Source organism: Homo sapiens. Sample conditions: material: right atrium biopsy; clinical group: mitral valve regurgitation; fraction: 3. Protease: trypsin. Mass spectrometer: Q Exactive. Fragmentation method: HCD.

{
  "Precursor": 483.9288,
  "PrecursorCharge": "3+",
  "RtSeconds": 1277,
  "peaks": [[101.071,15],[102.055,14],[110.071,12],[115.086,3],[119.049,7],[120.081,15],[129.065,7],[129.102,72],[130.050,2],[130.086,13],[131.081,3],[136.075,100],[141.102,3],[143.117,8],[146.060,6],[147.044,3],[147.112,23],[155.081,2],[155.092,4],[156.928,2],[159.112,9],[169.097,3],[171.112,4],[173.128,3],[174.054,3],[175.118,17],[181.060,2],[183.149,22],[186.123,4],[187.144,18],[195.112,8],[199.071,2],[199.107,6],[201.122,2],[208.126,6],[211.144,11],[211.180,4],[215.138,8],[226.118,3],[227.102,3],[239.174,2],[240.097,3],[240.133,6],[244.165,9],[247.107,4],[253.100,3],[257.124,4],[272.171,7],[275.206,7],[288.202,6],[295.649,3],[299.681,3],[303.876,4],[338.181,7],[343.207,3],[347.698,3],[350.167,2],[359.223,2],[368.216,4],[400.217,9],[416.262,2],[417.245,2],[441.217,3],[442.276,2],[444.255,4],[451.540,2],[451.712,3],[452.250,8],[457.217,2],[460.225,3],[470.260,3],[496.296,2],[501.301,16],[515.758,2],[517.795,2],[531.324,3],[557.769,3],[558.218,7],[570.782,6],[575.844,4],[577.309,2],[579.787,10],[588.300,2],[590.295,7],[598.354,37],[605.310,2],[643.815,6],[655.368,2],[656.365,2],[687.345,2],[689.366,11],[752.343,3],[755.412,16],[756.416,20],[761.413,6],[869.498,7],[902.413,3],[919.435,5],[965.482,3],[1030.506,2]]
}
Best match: GDKVW(kyn)VYPPEKK
ID confidence: good, 90%
Modified residues: oxidation to kynurenine on W5; Calculated mass: 1448.7664 Da; Matched intensity: 43%; Backbone bonds with an ion: 7 of 11; Protein: Hemopexin (HPX, P02790); Location: 113-124; Protein's organism: Homo sapiens; Residues the ladder does not order: G1-V4, P9-E10
Ion assignments: E immonium = 102.055 | y1-H2O = 129.102 | y1-NH3 = 130.086 | Y immonium = 136.075 | y1 = 147.112 | y2 = 275.206 | b5^2+ = 295.649 | y5^2+ = 299.681 | b4 = 400.217 | int(PPEK) = 452.250 | y4 = 501.301 | b5 = 590.295 | y5 = 598.354 | b11-NH3^2+ = 643.815 | b6 = 689.366 | y6 = 761.413